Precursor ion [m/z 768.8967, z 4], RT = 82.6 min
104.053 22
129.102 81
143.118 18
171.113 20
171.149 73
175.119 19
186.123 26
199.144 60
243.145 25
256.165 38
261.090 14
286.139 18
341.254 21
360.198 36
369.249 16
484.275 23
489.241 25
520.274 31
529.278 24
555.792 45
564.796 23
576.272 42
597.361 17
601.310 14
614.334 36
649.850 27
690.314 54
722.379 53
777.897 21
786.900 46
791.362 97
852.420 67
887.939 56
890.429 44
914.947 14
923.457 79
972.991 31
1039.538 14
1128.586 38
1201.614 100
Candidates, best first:
1. VVGIDLGTTNSAVAAMEGGKPTIVTNSEGQR (99%)
Modifications: none | Monoisotopic mass: 3071.5557 Da | Explained intensity: 82% | Cleavages seen: 19 of 30 | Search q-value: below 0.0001 | Order taken from the database: G7-A12, G18-K20, P21-I23, G29-Q30
Assignments: y1 = 175.119, y3 = 360.198, y4 = 489.241, y5 = 576.272, y6 = 690.314, y7 = 791.362, y8 = 890.429, y11 = 1201.614, y11²⁺ = 601.310, y14²⁺ = 722.379, y15²⁺ = 786.900, y16²⁺ = 852.420, y17²⁺ = 887.939, y18²⁺ = 923.457, y19²⁺ = 972.991, b2 = 199.144, b3 = 256.165, b4 = 369.249, b5 = 484.275, b6 = 597.361, b12 = 1128.586, y15-H2O²⁺ = 777.897, y18-NH3²⁺ = 914.947, b11-H2O = 1039.538, a2 = 171.149, a4 = 341.254, internal-GI-CO = 143.118, internal-GI = 171.113, internal-GK = 186.123, internal-GGK = 243.145, internal-ME = 261.090, internal-GID = 286.139, immonium M = 104.053

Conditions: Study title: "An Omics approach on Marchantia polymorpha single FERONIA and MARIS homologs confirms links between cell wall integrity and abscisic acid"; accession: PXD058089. The sample is from Marchantia polymorpha. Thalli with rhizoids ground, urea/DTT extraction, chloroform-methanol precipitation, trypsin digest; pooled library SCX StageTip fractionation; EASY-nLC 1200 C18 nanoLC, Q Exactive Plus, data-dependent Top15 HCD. Recorded for this sample: run type: fraction series; material: thallus with rhizoids; pooled conditions: Tak-1, Tak-2, Mpfer-1, Mpmri-1; extract: strong cation exchange fractionation; fraction: SCX fraction 8. Proteolysis was carried out with trypsin. Recorded with HCD fragmentation (instrument: Q Exactive Plus).